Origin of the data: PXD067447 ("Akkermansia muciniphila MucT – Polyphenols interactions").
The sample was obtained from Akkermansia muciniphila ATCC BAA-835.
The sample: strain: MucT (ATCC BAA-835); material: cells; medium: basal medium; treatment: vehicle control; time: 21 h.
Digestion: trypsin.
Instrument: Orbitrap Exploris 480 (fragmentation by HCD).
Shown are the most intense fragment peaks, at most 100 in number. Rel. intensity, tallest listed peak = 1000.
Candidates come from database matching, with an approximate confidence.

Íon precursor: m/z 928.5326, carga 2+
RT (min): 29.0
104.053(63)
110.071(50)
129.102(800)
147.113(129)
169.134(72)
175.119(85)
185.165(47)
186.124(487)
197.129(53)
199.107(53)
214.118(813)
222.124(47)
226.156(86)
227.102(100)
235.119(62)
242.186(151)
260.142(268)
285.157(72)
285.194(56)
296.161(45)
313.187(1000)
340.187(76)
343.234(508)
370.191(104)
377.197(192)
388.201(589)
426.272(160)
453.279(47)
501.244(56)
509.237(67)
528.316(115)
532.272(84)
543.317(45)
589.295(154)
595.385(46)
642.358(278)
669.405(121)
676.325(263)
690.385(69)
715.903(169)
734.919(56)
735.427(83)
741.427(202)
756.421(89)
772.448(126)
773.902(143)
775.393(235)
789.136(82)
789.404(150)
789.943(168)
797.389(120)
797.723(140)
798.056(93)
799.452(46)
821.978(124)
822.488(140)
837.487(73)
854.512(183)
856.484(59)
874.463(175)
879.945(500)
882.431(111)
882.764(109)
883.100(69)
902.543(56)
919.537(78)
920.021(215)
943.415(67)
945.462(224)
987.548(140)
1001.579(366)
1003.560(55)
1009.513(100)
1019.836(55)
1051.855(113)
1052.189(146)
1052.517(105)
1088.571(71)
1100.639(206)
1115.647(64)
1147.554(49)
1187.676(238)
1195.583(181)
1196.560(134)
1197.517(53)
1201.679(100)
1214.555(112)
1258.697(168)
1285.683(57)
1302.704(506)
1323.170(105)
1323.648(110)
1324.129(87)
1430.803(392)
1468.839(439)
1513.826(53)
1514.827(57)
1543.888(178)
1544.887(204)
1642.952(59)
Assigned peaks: 147.113 y1 +K | 343.234 y3 +PV | 528.316 y5 +GQ | 642.358 y6 +N | 741.427 y7 +V | 854.512 y8 +L | 1001.579 y9 +F | 1100.639 y10 +V | 1187.676 y11 +S | 1302.704 y12 +D | 1430.803 y13 +K | 715.903 y13 2+ | 1543.888 y14 +I | 772.448 y14 2+ | 1642.952 y15 +V | 821.978 y15 2+ | 214.118 b2 +NV | 313.187 b3 +V | 426.272 b4 +I | 756.421 b7 +KDS | 1115.647 b10 +VFL | 1513.826 b14 | 129.102 y1-H2O | 453.279 y4-H2O | 1285.683 y12-NH3 | 296.161 b3-NH3 | 837.487 b8-H2O | 186.124 a2 | 285.194 a3 | 919.537 precursor-H2O 2+ | 920.021 precursor-NH3 2+ | 169.134 int. PV-CO | 197.129 int. PV | 242.186 int. IK | 1514.827 b14 isotope | 1544.887 y14 isotope
Matches:
- NVVIKDSVFLVNGQPVK | very high, 99%
Monoisotopic mass: 1855.0567 Da | Mass error: -3.3 ppm | Intensity explained: 51% | Cleavages seen: 13 of 16 | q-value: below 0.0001 | Protein match: beta-galactosidase (Amuc_0824, B2UQC2) | Residues: 399-415 | Neutral mass: 1855.051 Da | Stretches of unproven order: N1-V2, G13-Q14, P15-V16
Looks chimeric with: MKQPLGTLLVVSGPSGSGK [z=2] - 260.142 b2 | 388.201 b3 | 532.272 y6 | 589.295 y7 | 676.325 y8 | 775.393 y9 | 874.463 y10 | 987.548 y11 | 1201.679 y13 | 1258.697 y14 | 1468.839 y16